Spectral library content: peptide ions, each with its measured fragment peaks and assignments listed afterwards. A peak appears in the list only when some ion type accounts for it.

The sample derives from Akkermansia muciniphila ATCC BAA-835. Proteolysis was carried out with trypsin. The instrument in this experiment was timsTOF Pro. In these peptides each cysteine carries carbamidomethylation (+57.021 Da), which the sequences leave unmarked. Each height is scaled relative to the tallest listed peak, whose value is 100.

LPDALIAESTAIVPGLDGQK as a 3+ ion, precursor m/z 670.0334
318.125	8	internal EST
332.196	14	y3
357.694	24	y7++
560.298	9	y5
581.330	7	internal PDALIA
617.320	18	y6
623.374	14	b6
694.410	43	b7
714.378	25	y7
813.442	46	y8
823.450	10	b8
910.483	6	b9
926.529	17	y9
993.523	11	b10-H2O
997.560	18	y10
1064.559	100	b11-H2O
1082.575	10	b11
Reliability: 99%

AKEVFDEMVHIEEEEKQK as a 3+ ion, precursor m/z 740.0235
532.308	1	y4
585.291	2	y9++
593.780	1	b10++
661.348	1	y5
734.024	1	prec-H2O+++
919.434	2	y7
1032.514	1	y8
1186.554	2	b10
1187.553	2	b10 iso1
1790.828	5	y14
1889.889	5	y15
2018.932	7	y16
2147.024	4	y17
2218.062	100	prec
Reliability: 99%